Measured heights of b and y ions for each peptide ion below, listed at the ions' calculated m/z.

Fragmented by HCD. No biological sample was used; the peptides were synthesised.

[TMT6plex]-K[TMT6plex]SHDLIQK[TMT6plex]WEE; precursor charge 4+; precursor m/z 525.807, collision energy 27
148.060 , 90 [y1]
277.103 , 30 [y2]
309.520 , 80 [b4^3+]
347.215 , 160 [b5^3+]
384.910 , 50 [b6^3+]
406.263 , 30 [b3^2+]
427.596 , 80 [b7^3+]
463.182 , 40 [y3]
463.777 , 280 [b4^2+]
520.319 , 490 [b5^2+]
546.682 , 999 [b8^3+]
576.861 , 220 [b6^2+]
608.708 , 460 [b9^3+]
640.890 , 30 [b7^2+]
651.722 , 230 [b10^3+]
820.440 , 60 [y4]
948.499 , 60 [y5]

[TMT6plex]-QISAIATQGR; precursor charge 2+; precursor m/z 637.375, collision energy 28
175.119 , 330 [y1]
232.140 , 50 [y2]
358.229 , 999 [b1]
360.199 , 60 [y3]
461.247 , 70 [y4]
471.313 , 450 [b2]
532.284 , 140 [y5]
558.345 , 170 [b3]
629.382 , 969 [b4]
645.368 , 110 [y6]
716.405 , 110 [y7]
742.466 , 320 [b5]
803.437 , 400 [y8]
813.503 , 250 [b6]
914.551 , 110 [b7]
916.521 , 440 [y9]
1042.609 , 40 [b8]
1099.631 , 70 [b9]

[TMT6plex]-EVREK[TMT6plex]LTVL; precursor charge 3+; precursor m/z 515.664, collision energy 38
132.102 , 210 [y1]
231.170 , 210 [y2]
307.695 , 158 [b3^2+]
359.213 , 579 [b1]
372.216 , 53 [b4^2+]
458.281 , 210 [b2]
544.355 , 53 [y7^2+]
593.890 , 999 [y8^2+]
607.387 , 105 [b6^2+]
614.382 , 105 [b3]
657.911 , 158 [b7^2+]
743.425 , 53 [b4]
931.603 , 53 [y6]

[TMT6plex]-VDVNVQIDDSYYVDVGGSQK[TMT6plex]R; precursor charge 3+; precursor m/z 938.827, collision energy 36
175.119 , 375 [y1]
329.239 , 250 [b1]
444.266 , 687 [b2]
480.793 , 999 [y7^2+]
538.307 , 125 [y8^2+]
543.334 , 312 [b3]
587.841 , 125 [y9^2+]
657.377 , 812 [b4]
669.372 , 250 [y10^2+]
750.904 , 62 [y11^2+]
756.445 , 562 [b5]
794.420 , 500 [y12^2+]
804.489 , 187 [y5]
851.934 , 250 [y13^2+]
861.510 , 437 [y6]
884.504 , 687 [b6]
909.447 , 125 [y14^2+]
960.579 , 437 [y7]
965.989 , 62 [y15^2+]
997.588 , 187 [b7]
1030.018 , 125 [y16^2+]
1075.606 , 500 [y8]
1112.615 , 250 [b8]
1136.574 , 125 [y18^2+]
1174.674 , 312 [y9]
1186.108 , 125 [y19^2+]
1227.642 , 250 [b9]
1314.674 , 125 [b10]
1320.682 , 125 [b20^2+]
1337.737 , 312 [y10]
1477.737 , 62 [b11]

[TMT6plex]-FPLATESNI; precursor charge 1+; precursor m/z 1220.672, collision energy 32
246.145 , 10 [y2]
333.177 , 20 [y3]
377.239 , 999 [b1]
474.291 , 170 [b2]
563.267 , 30 [y5]
587.375 , 420 [b3]
634.304 , 10 [y6]
658.413 , 470 [b4]
759.460 , 200 [b5]
844.441 , 240 [y8]
888.503 , 280 [b6]
975.535 , 130 [b7]
1089.578 , 130 [b8]

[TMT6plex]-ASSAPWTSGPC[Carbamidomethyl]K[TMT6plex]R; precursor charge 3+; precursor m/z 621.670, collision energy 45
175.119 , 300 [y1]
266.692 , 10 [y2^2+]
301.207 , 230 [b1]
388.239 , 230 [b2]
395.234 , 20 [y4^2+]
423.745 , 30 [y5^2+]
467.261 , 30 [y6^2+]
475.271 , 639 [b3]
517.784 , 20 [y7^2+]
532.377 , 30 [y2]
546.308 , 999 [b4]
610.824 , 20 [y8^2+]
643.361 , 50 [b5]
659.350 , 80 [y9^2+]
694.869 , 10 [y10^2+]
789.460 , 50 [y4]
829.441 , 130 [b6]
844.945 , 10 [b12^2+]
846.482 , 70 [y5]
930.488 , 20 [b7]
933.514 , 120 [y6]
1034.561 , 90 [y7]
1074.542 , 20 [b9]
1220.641 , 50 [y8]
1317.693 , 90 [y9]

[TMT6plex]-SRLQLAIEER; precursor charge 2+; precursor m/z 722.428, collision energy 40
175.119 , 999 [y1]
304.162 , 539 [y2]
317.202 , 70 [b1]
414.269 , 60 [b5^2+]
433.204 , 40 [y3]
449.787 , 150 [b6^2+]
506.329 , 70 [b7^2+]
570.851 , 80 [b8^2+]
586.387 , 30 [b3]
617.325 , 40 [y5]
635.372 , 70 [b9^2+]
730.409 , 40 [y6]
858.468 , 60 [y7]
898.567 , 110 [b6]
971.552 , 100 [y8]
1011.651 , 50 [b7]
1140.694 , 130 [b8]
1269.736 , 160 [b9]

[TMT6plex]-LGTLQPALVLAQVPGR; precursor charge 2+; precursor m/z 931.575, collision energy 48
175.119 , 709 [y1]
232.140 , 60 [y2]
329.193 , 949 [y3]
343.254 , 669 [b1]
400.276 , 769 [b2]
428.262 , 160 [y4]
501.323 , 999 [b3]
556.320 , 50 [y5]
614.407 , 370 [b4]
627.357 , 80 [y6]
740.441 , 70 [y7]
742.466 , 689 [b5]
839.510 , 60 [y8]
910.556 , 180 [b7]
952.594 , 20 [y9]
1023.631 , 110 [y10]
1120.684 , 120 [y11]
1122.708 , 30 [b9]
1248.742 , 20 [y12]
1361.826 , 20 [y13]
1519.896 , 20 [y15]

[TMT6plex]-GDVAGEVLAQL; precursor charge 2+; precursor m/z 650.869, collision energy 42
132.102 , 40 [y1]
260.160 , 30 [y2]
287.192 , 20 [b1]
402.219 , 180 [b2]
501.287 , 140 [b3]
572.324 , 160 [b4]
629.346 , 240 [b5]
758.388 , 999 [b6]
857.457 , 380 [b7]
970.541 , 70 [b8]
1041.578 , 10 [b9]

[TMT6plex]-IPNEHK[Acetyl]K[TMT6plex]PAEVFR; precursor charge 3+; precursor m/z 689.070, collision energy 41
175.119 , 629 [y1]
322.187 , 110 [y2]
343.254 , 999 [b1]
410.729 , 50 [b5^2+]
421.256 , 310 [y3]
495.782 , 70 [b6^2+]
538.327 , 60 [y7^2+]
550.298 , 70 [y4]
554.350 , 100 [b3]
621.336 , 60 [y5]
623.379 , 130 [y8^2+]
674.411 , 80 [b7^2+]
683.393 , 220 [b4]
691.909 , 160 [y9^2+]
718.388 , 699 [y6]
756.430 , 40 [y10^2+]
758.456 , 30 [b9^2+]
813.452 , 60 [y11^2+]
820.451 , 90 [b5]
861.978 , 310 [y12^2+]
990.557 , 30 [b6]
1075.646 , 100 [y7]
1245.752 , 60 [y8]